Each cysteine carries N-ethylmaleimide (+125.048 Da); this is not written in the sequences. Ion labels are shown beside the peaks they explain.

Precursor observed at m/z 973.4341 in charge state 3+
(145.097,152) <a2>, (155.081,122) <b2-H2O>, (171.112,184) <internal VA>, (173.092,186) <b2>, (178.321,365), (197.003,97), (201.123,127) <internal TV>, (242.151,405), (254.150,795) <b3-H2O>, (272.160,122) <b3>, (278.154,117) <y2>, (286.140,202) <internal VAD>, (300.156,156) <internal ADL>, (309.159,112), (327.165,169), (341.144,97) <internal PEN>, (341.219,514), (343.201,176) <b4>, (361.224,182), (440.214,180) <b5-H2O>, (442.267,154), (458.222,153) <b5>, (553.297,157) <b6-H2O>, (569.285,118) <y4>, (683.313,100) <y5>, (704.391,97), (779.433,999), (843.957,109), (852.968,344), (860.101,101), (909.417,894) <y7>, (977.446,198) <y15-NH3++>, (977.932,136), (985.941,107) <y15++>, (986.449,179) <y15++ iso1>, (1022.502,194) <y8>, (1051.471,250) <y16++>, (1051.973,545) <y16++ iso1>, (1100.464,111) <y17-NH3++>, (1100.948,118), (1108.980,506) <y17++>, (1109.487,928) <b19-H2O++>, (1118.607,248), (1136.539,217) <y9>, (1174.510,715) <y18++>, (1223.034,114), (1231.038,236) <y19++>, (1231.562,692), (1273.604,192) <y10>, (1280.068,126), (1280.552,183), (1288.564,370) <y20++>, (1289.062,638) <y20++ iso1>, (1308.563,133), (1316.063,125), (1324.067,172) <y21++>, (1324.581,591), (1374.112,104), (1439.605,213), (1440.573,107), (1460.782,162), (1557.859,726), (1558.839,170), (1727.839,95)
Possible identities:
  ATVADLMDMQNCNLHNLPENYQMK [firm, 99%]
Formula: C122H192N34O41S4; Calculated mass: 2917.2867 Da; Precursor mass error: -2.1 ppm; Measured neutral mass: 2917.280 Da

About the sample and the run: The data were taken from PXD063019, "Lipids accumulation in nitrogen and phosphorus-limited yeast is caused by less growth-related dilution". The study covers Yarrowia lipolytica and Rhodotorula toruloides. Experimental condition: strain: IFO0880; material: cells; method: label-free data-dependent acquisition, Orbitrap Fusion Lumos. Proteolysis: trypsin. Method used for fragmentation: HCD.